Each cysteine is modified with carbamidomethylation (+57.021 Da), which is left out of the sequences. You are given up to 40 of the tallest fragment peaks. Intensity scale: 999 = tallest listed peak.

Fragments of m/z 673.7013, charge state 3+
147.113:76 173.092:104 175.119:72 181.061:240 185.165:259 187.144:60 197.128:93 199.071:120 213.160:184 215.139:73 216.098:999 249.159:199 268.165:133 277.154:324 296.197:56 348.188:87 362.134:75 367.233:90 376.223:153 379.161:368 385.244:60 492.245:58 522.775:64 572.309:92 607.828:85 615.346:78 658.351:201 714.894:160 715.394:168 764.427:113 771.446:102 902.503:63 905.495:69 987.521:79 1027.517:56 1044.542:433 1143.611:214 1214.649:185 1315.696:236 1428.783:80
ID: SQYLVITAVGTDRPGISNK
Match probability: 99%
Could also be: none
Modifications: none; Precursor error: +1.2 ppm; Intensity explained: 92%; Backbone bonds with an ion: 13 of 18; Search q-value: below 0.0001; Protein's organism: Aliivibrio salmonicida
Identified fragments:
147.113 76 y1
173.092 104 int(TA)
175.119 72 n/a
181.061 240 n/a
185.165 259 int(LV-28)
187.144 60 int(IT-28)
197.128 93 int(IT-18)
199.071 120 b2-17
213.160 184 int(LV)
215.139 73 int(IT)
216.098 999 b2
249.159 199 int(YL-28)
268.165 133 int(PGI)
277.154 324 int(YL)
296.197 56 n/a
348.188 87 y3
362.134 75 b3-17
367.233 90 n/a
376.223 153 int(YLV)
379.161 368 b3
385.244 60 int(VITA)
492.245 58 b4
522.775 64 y10(2+)
572.309 92 y11(2+)
607.828 85 y12(2+)
615.346 78 y6
658.351 201 y13(2+)
714.894 160 y14(2+)
715.394 168 y14(2+)+i
764.427 113 y15(2+)
771.446 102 y7
902.503 63 y17(2+)
905.495 69 n/a
987.521 79 y9
1027.517 56 y10-17
1044.542 433 y10
1143.611 214 y11
1214.649 185 y12
1315.696 236 y13
1428.783 80 y14

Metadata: The sample originates from Aliivibrio salmonicida LFI1238. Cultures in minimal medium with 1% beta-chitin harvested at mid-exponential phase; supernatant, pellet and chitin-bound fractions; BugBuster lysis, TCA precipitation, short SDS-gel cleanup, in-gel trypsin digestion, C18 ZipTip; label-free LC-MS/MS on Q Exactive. Sample details: strain: LFI1238; medium: minimal medium with 1% beta-chitin as sole carbon source; time: mid-exponential phase. The proteins were cleaved with trypsin. Setup: Q Exactive, HCD.